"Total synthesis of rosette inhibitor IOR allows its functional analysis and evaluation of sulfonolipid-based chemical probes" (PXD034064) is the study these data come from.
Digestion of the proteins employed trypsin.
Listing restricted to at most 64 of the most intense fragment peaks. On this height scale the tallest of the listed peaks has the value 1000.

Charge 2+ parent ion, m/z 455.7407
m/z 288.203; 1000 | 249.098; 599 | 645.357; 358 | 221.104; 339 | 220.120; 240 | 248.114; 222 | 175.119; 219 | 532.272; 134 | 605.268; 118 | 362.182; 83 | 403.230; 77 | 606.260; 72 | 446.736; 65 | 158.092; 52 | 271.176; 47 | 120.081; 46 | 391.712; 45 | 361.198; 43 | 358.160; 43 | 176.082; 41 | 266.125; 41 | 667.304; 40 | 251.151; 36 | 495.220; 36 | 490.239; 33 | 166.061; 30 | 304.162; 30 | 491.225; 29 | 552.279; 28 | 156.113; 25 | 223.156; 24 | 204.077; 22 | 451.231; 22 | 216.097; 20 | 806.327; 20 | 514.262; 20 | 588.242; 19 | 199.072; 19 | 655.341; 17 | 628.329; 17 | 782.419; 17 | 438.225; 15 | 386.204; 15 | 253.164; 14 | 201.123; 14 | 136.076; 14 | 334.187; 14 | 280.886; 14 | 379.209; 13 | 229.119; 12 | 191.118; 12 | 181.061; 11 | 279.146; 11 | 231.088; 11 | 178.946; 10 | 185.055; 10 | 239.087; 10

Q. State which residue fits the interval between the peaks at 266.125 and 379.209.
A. The residue mass of leucine or isoleucine (L/I) is 113.084, which matches the gap of 113.084.

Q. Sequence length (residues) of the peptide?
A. 7 residues long.

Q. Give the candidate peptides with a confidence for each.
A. QHLEDLR
Assignment confidence: very high

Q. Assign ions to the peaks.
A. 158.092 (y_1-NH3), 175.119 (y_1), 201.123 (internal-DL-CO), 223.156 (internal-HL-CO), 229.119 (internal-DL), 248.114 (b_2-H2O), 249.098 (b_2-NH3), 251.151 (internal-HL), 266.125 (b_2), 271.176 (y_2-NH3), 288.203 (y_2), 358.160 (internal-LED), 361.198 (b_3-H2O), 362.182 (b_3-NH3), 379.209 (b_3), 386.204 (y_3-NH3), 391.712 (y_6^2+), 403.230 (y_3), 446.736 (prec-H2O^2+), 490.239 (b_4-H2O), 491.225 (b_4-NH3), 495.220 (internal-HLED), 514.262 (y_4-H2O), 532.272 (y_4), 605.268 (b_5-H2O), 628.329 (y_5-NH3), 645.357 (y_5), 782.419 (y_6)

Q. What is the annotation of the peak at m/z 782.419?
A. m/z 782.419 = y_6; the last 6 residues (HLEDLR), charge 1+.